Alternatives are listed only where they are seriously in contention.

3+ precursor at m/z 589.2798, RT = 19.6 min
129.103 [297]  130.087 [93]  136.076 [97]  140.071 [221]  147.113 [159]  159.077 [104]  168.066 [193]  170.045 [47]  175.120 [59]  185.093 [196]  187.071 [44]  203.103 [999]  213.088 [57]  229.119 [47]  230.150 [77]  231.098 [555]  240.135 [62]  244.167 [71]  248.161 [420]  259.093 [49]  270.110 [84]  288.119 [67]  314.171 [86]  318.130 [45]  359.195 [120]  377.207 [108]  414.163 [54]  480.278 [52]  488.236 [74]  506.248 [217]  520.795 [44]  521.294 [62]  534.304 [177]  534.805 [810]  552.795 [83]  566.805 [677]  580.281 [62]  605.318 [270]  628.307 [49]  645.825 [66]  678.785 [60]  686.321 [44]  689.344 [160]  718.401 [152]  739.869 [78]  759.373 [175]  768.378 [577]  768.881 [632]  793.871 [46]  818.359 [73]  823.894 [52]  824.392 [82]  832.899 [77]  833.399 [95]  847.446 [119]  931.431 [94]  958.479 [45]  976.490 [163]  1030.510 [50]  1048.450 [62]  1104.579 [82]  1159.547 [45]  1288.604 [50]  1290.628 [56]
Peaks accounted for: 147.11 (y1), 248.16 (y2), 377.21 (y3), 506.25 (y4), 605.32 (y5), 718.40 (y6), 847.45 (y7), 976.49 (y8), 1104.58 (y9), 552.80 (y9^2), 645.83 (y11^2), 689.34 (y12^2), 739.87 (y13^2), 768.38 (y14^2), 832.90 (y15^2), 231.10 (b2), 288.12 (b3), 1048.45 (b10), 129.10 (y1-H2O), 130.09 (y1-NH3), 230.15 (y2-H2O), 359.20 (y3-H2O), 488.24 (y4-H2O), 958.48 (y8-H2O), 759.37 (y14-H2O^2), 823.89 (y15-H2O^2), 824.39 (y15-NH3^2), 213.09 (b2-H2O), 270.11 (b3-H2O), 686.32 (b13-H2O^2), 203.10 (a2), 159.08 (int. GT), 187.07 (int. EG), 229.12 (int. VE), 259.09 (int. EE), 768.88 (y14^2+i), 833.40 (y15^2+i)
Suggested sequence: TEGTSGEKEEIVEETK, probability 0.90
PTMs: none
Molecular formula: C72H120N18O33
Monoisotopic mass: 1764.8265 Da
Error: -5.1 ppm
Explained intensity: 65%
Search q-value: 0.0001
Order not fixed by the main ion series: G6-E7

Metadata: Cleavage enzyme: trypsin. Tandem mass spectra were obtained on Q Exactive by means of HCD fragmentation.